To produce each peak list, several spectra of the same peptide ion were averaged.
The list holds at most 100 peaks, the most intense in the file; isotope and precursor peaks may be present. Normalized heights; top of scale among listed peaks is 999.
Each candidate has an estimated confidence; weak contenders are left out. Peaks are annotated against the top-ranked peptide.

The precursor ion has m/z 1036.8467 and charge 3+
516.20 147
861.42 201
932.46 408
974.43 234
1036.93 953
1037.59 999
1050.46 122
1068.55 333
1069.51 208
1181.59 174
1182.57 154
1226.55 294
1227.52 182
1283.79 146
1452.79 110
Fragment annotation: {"1068.55": "y8", "1181.59": "y9", "1452.79": "y12", "861.42": "b8", "974.43": "b9", "1226.55": "b11", "1050.46": "y8-H2O", "516.20": "a5", "1069.51": "y8+i", "1182.57": "y9+i", "1227.52": "b11+i"}
Best hit: SDGFHGIFLHDPVSFTAVLHPEYFTFK, 90%
PTMs: none; Calculated monoisotopic mass: 3107.5181 Da; Explained intensity: 46%

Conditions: The sample is from Zea mays. How were the ions fragmented? By HCD. Low-resolution MS/MS; allow 0.5 m/z on fragment masses.